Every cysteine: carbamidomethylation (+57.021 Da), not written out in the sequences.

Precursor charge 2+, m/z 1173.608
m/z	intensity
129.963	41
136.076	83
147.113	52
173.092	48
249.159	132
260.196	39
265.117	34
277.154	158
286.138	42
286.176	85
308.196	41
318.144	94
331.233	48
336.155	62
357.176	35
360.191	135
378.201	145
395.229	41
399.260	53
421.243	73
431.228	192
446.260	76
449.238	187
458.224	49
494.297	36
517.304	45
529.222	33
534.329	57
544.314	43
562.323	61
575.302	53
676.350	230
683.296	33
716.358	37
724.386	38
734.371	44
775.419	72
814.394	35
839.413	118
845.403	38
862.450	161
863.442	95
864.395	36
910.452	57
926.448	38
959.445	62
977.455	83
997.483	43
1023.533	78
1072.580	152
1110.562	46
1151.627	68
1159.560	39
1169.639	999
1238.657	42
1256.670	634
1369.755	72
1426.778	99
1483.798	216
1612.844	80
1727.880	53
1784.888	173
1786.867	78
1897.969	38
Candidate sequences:
  IYTALGDEGGISPPLSVTEDALK | 0.99
Molecular formula: C104H168N24O37
Monoisotopic mass: 2345.2002 Da
Bonds covered: 20 of 22
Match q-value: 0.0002
Order not fixed by the main ion series: I1-Y2, P14-L15
Ion assignments: 136.08 is imm Y, 147.11 is y1, 173.09 is int. TA, 249.16 is a2, 260.20 is y2, 265.12 is int. YT, 277.15 is b2, 286.14 is int. LGD, 286.18 is int. TAL, 308.20 is int. PPL, 318.14 is int. YTA-H2O, 331.23 is y3, 336.16 is int. YTA, 357.18 is int. ALGD, 360.19 is b3-H2O, 378.20 is b3, 395.23 is int. ISPP, 421.24 is a4, 431.23 is b4-H2O, 446.26 is y4, 449.24 is b4, 494.30 is int. PPLSV, 534.33 is a5, 544.31 is b5-H2O, 562.32 is b5, 575.30 is y5, 676.35 is y6, 716.36 is b7-H2O, 734.37 is b7, 775.42 is y7, 845.40 is b8-H2O, 862.45 is y8, 959.45 is b10-H2O, 977.46 is b10, 1072.58 is y10, 1151.63 is y11-H2O, 1159.56 is b12-H2O, 1169.64 is y11, 1238.66 is y12-H2O, 1256.67 is y12, 1369.76 is y13, 1426.78 is y14, 1483.80 is y15, 1612.84 is y16, 1727.88 is y17, 1784.89 is y18, 1897.97 is y19

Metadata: Experimental condition: organism: Metallosphaera javensis and Candidatus Micrarchaeota ARM-1; material: whole cells; treatment: co-culture with symbiont ARM-1. Digestion of the proteins employed trypsin. The instrument was Orbitrap Exploris 480, and the fragmentation method was HCD.